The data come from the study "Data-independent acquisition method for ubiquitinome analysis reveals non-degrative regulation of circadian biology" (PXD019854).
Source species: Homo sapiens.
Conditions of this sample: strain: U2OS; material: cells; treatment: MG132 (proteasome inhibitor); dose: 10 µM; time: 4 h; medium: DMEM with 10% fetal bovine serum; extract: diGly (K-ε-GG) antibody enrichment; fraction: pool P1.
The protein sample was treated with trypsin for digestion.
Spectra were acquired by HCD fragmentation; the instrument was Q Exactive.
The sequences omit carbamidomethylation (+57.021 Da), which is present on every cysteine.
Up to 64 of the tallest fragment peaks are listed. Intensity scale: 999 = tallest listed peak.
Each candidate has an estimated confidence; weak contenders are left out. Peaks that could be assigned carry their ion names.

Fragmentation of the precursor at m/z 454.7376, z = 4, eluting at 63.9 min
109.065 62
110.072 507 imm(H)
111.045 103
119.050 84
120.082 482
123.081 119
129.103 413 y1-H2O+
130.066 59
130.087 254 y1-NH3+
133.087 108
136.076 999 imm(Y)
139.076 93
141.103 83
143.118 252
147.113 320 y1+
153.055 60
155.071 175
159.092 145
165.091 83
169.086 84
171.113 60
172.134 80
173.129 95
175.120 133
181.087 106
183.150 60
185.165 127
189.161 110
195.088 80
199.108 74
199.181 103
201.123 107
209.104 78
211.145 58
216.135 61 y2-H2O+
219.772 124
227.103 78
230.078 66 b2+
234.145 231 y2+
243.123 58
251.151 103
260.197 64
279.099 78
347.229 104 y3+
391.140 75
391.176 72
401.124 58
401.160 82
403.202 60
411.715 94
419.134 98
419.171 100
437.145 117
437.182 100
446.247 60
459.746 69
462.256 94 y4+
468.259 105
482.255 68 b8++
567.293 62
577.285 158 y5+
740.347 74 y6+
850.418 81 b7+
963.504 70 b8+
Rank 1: DNGK[GG]HALIIYDDLSK
How sure: 0.99
Chemical formula: C79H126N22O27; Precursor error: +2.8 ppm; Explained intensity: 42%; Cleavages seen: 9 of 14; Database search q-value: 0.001; Protein's organism: Homo sapiens; Measured neutral mass: 1814.921 Da; Stretches of unproven order: D1-N2, G3-L7